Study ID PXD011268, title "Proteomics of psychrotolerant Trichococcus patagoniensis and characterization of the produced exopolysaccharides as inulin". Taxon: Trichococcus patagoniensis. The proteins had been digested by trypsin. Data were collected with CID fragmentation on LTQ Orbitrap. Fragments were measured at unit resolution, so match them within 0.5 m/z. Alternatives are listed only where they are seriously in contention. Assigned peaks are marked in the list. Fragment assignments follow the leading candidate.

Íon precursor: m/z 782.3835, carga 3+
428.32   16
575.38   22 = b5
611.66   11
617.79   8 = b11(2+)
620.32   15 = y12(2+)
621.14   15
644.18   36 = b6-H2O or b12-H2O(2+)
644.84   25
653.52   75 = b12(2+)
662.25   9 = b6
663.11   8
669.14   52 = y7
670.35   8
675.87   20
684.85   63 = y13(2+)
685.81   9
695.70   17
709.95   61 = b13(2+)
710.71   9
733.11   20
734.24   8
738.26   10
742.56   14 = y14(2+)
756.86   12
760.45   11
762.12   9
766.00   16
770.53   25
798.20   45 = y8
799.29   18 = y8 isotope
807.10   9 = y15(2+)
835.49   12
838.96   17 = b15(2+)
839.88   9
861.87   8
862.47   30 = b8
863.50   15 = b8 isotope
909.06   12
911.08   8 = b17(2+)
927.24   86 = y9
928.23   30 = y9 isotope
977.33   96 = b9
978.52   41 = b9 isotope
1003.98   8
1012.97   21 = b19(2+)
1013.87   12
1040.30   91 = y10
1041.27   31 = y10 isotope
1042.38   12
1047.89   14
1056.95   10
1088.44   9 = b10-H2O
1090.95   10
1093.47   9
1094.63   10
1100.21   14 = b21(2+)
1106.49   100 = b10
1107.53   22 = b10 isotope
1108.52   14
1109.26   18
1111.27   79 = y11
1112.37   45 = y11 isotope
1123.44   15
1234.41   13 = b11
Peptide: RTGIFSAEDEKALEEGSGFSSK
ID confidence: secure, 99%
Formula: C100H157N27O38; Precursor error: +4.4 ppm; Matched intensity: 73%; Protein: AGZA family xanthine/uracil permease-like MFS transporter (C8U37_10565, A0A2T5IMZ1); Protein positions: 311-332; Residues the ladder does not order: R1-F5, G16-S17, G18-F19